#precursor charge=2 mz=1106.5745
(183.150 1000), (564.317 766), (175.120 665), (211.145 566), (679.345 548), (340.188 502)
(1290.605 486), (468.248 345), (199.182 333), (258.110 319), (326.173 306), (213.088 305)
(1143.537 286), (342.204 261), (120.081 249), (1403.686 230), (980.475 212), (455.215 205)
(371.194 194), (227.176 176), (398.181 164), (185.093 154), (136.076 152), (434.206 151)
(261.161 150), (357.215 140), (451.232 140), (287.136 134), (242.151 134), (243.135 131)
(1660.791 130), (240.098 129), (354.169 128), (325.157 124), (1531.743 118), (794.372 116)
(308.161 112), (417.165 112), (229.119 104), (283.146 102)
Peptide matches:
1. LLDPIEQIFYSVDDLFER | almost certain
Modifications: none | Chemical formula: C103H154N22O32 | Calculated monoisotopic mass: 2211.1100 Da | Error: +11.1 ppm | Matched intensity: 93% | Bonds covered: 13 of 17 | Observed mass: 2211.134 Da
Fragment ions: 120.081 is imm(F), 136.076 is imm(Y), 175.120 is y1, 183.150 is int PI-CO, 185.093 is int DP-CO, 199.182 is a2, 211.145 is int PI, 213.088 is int DP, 227.176 is b2, 229.119 is int LD, 240.098 is int EQ-H2O, 242.151 is int QI, 243.135 is int IE, 258.110 is int EQ, 261.161 is int IF, 287.136 is y2-NH3, 326.173 is int LDP, 340.188 is int PIE, 342.204 is b3, 371.194 is int IEQ, 417.165 is int SVDD, 434.206 is y3-NH3, 451.232 is y3, 455.215 is int DPIE, 468.248 is int PIEQ, 564.317 is y4, 679.345 is y5, 794.372 is y6, 980.475 is y8, 1143.537 is y9, 1290.605 is y10, 1403.686 is y11, 1531.743 is y12, 1660.791 is y13

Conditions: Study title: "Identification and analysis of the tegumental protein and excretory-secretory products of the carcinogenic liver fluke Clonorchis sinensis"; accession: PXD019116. The study's record names Rattus norvegicus and Clonorchis sinensis. Digest: trypsin. Tandem mass spectra were obtained on LTQ Orbitrap Elite.